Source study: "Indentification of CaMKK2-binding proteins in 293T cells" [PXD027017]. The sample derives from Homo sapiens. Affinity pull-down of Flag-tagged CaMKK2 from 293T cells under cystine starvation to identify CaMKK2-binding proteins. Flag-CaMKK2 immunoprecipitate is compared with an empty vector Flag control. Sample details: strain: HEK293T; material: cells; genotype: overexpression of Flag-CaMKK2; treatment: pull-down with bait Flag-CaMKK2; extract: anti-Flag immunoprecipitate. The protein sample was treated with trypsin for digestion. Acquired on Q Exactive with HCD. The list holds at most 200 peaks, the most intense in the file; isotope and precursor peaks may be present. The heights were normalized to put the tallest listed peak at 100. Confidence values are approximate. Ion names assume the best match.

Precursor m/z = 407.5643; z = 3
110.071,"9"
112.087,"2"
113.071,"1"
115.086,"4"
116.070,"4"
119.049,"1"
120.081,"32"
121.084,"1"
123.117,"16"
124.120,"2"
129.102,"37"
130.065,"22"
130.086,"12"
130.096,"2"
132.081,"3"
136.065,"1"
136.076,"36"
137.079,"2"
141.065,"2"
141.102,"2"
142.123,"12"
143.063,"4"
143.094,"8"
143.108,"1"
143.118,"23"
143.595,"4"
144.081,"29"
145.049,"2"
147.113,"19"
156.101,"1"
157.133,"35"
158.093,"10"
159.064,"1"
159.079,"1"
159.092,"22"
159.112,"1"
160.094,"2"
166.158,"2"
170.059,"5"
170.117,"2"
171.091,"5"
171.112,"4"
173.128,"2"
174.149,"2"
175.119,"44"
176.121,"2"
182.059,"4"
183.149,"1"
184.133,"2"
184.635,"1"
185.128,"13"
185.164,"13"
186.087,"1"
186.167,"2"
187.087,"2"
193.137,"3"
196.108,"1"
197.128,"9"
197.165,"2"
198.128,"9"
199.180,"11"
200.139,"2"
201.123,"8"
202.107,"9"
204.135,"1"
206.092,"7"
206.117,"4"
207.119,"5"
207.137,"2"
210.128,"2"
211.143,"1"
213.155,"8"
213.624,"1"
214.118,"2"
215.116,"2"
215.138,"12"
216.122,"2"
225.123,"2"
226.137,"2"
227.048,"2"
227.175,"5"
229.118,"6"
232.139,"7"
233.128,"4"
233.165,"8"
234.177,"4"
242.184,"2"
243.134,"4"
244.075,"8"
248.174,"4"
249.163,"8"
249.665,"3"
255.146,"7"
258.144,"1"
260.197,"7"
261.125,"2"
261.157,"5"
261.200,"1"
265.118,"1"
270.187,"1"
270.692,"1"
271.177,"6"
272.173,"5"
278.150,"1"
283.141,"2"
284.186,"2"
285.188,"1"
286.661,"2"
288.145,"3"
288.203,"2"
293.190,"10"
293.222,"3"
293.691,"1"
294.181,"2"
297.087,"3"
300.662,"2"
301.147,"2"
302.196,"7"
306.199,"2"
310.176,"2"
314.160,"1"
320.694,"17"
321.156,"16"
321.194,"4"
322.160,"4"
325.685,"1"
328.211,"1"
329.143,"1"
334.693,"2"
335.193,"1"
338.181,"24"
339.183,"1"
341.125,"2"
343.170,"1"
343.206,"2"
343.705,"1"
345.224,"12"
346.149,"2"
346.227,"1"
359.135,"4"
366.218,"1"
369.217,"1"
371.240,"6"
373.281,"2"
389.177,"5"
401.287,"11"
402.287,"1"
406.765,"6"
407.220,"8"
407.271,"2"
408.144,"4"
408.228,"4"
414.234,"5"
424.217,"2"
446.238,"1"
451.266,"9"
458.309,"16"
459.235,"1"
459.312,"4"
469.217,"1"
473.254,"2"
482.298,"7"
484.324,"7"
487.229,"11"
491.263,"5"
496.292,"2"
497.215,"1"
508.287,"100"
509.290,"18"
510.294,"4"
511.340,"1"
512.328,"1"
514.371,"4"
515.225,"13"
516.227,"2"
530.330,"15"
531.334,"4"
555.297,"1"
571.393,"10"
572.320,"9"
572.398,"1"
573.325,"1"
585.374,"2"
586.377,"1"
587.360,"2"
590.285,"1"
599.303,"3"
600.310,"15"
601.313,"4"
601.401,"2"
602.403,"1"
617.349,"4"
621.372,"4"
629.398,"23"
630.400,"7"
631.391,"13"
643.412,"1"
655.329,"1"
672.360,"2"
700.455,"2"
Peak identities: 175.12: y1 +R; 338.18: y2 +Y; 451.27: y3 +L; 226.14: y3++; 508.29: y4 +G; 621.37: y5 +I; 242.18: b2 +IK; 414.23: b4 +GD; 600.31: b5 +W; 300.66: b5++; 158.09: y1-NH3; 321.16: y2-NH3; 491.26: y4-NH3; 141.10: b3-H2O++; 572.32: a5; 359.14: int(GDW); 487.23: int(KGDW); 112.09: immonium R-NH3; 136.08: immonium Y; 159.09: immonium W; 137.08: immonium Y iso1; 160.09: immonium W iso1; 176.12: y1 iso1; 322.16: y2-NH3 iso1; 339.18: y2 iso1; 509.29: y4 iso1; 510.29: y4 iso2; 573.33: a5 iso1; 601.31: b5 iso1
Proposed peptides:
#1 IKGDWIGLYR - probable
Mods: none
Calculated monoisotopic mass: 1219.6713 Da
Error: -0.2 ppm
Intensity explained: 30%
Bonds covered: 7 of 9
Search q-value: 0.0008
Precursor neutral mass: 1219.671 Da
Order not fixed by the main ion series: I1-K2, G3-D4